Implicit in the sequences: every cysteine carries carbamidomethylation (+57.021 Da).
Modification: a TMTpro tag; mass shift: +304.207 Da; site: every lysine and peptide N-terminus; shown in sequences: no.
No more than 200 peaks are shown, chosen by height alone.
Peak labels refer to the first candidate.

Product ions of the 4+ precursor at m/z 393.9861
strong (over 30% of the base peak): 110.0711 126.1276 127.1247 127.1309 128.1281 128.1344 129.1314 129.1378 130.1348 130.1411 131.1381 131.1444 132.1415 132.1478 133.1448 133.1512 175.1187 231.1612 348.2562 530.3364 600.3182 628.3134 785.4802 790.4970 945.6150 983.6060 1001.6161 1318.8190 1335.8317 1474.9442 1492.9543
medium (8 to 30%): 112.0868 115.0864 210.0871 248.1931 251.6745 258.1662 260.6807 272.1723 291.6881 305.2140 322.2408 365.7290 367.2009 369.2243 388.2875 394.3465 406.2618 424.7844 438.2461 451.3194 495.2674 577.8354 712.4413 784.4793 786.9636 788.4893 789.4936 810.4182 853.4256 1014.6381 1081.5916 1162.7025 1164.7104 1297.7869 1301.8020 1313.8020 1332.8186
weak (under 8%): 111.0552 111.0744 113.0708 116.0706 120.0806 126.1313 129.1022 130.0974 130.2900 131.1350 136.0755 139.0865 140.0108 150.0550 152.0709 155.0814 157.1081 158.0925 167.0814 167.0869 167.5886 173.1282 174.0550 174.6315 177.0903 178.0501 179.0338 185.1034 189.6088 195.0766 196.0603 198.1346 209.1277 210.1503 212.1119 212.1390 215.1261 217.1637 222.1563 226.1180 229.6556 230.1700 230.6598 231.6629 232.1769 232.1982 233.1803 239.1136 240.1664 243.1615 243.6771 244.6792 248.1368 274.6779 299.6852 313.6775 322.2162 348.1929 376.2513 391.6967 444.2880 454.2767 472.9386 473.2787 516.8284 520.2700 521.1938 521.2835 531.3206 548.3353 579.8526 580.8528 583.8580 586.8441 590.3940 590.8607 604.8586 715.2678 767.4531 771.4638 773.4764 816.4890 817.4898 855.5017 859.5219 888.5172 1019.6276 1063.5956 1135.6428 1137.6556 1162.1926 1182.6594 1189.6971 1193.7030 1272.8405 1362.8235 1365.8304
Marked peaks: y(1) +R (175.1187), y(5)++ (424.7844), y(6) +P (945.6150), b(1)++ +R (231.1612), b(2) +S(ph) (628.3134), b(4)++ +PG (391.6967), b(5) +A (853.4256), y(1)-H2O (157.1081), y(1)-NH3 (158.0925), y(2)-NH3 (590.3940), y(7)-H3PO4 (1014.6381), b(2)-H3PO4 (530.3364), a(2) (600.3182), prec++ (786.9636), int. PGA (226.1180), immonium R-NH3 (112.0868), cleaved tag (305.2140), reporter ion (126.1276), reporter ion (126.1313), reporter ion (127.1247), reporter ion (127.1309), reporter ion (128.1281), reporter ion (128.1344), reporter ion (129.1314), reporter ion (129.1378), reporter ion (130.1348), reporter ion (130.1411), reporter ion (131.1350), reporter ion (131.1381), reporter ion (131.1444), reporter ion (132.1415), reporter ion (132.1478), reporter ion (133.1448), reporter ion (133.1512), b(1)++ isotope (231.6629)
Putative peptide: RS(ph)PGAIKR, 0.99
Mods: phosphorylation on S2; Calculated monoisotopic mass: 1571.9158 Da; Share of listed intensity explained: 54%; Cleavages seen: 6 of 7; Protein match: SH3-containing GRB2-like protein 3-interacting protein 1 (Sgip1, P0DJJ3); Residues: 159-166; Observed mass: 1571.915 Da; Residues whose order the peaks leave open: I6-K7

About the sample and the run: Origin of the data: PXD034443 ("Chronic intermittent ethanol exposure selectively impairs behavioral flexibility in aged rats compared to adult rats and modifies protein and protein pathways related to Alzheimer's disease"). Organism: Rattus norvegicus. The digest was prepared with trypsin. The instrument used was Q Exactive HF.